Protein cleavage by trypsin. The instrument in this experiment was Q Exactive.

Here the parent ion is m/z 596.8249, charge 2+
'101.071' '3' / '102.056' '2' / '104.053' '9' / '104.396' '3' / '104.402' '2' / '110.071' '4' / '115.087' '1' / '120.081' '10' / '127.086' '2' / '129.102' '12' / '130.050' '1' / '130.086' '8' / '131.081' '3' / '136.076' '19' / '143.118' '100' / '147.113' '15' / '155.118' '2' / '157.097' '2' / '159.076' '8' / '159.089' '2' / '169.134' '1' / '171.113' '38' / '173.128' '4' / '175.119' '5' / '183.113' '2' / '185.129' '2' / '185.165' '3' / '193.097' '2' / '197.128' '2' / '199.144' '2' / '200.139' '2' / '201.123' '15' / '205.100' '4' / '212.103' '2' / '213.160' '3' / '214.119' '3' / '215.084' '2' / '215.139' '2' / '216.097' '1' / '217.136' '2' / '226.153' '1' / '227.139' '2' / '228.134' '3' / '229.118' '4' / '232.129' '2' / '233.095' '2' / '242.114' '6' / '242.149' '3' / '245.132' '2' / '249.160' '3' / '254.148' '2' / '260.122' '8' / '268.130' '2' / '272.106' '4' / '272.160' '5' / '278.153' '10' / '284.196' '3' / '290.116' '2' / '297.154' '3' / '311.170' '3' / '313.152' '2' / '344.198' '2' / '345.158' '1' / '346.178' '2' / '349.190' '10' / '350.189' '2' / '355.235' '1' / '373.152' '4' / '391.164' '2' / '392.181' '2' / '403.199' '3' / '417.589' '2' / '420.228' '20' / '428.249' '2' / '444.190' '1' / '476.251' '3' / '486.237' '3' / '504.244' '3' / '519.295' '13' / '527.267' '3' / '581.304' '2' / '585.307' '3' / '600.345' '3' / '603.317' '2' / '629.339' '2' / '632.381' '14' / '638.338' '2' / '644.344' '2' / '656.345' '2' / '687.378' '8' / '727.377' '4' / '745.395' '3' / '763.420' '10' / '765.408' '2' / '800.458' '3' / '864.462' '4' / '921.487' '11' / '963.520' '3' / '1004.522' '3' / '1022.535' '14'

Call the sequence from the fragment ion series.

With m/z 596.8249 and charge 2+, the precursor has a neutral mass of 1191.635 Da.

y series | from C-terminus | start H2O + H+ (19.018):
y1 147.113: +128.095 = K
y2 278.153: +131.040 = M
y3 349.190: +71.037 = A
y4 420.228: +71.038 = A
y5 519.295: +99.067 = V
y6 632.381: +113.086 = L/I
y7 763.420: +131.039 = M
y8 864.462: +101.042 = T
y9 921.487: +57.025 = G
y10 1022.535: +101.048 = T
Gap between the last y ion and the whole peptide (MH+): 170.11 = possibly A + V, or G + L/I (order not shown)

b series read N-terminus first; origin at a proton (1.007):
b2 171.113: +170.106 = possibly A + V, or G + L/I (order not shown)
b3 272.160: +101.047 = T

Reading, N- to C-terminus: [170.106 Da]TGTMLVAAMK (unresolved stretches are given as masses). L is written for L/I.

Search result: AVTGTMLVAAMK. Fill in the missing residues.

Gap 170.106 -> AV (170.106)
The peptide's calculated mass is 1191.636 Da.

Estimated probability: 0.99
Marked peaks:
147.11  y1
278.15  y2
349.19  y3
420.23  y4
519.30  y5
632.38  y6
763.42  y7
864.46  y8
921.49  y9
1022.54  y10
171.11  b2
272.16  b3
129.10  y1-H2O
130.09  y1-NH3
403.20  y4-NH3
1004.52  y10-H2O
254.15  b3-H2O
311.17  b4-H2O
656.35  b7-H2O
143.12  a2
131.08  int TG-CO
159.08  int TG
173.13  int VT-CO
183.11  int VT-H2O
185.17  int LV-CO
201.12  int VT
205.10  int TM-CO
213.16  int LV
215.08  int TM-H2O
217.14  int ML-CO
233.10  int TM
242.11  int TGT-H2O
242.15  int VAA
245.13  int ML
260.12  int TGT
272.11  int GTM-H2O
284.20  int LVA
290.12  int GTM
344.20  int MLV
346.18  int TML
355.24  int LVAA
391.16  int TGTM
104.05  M immonium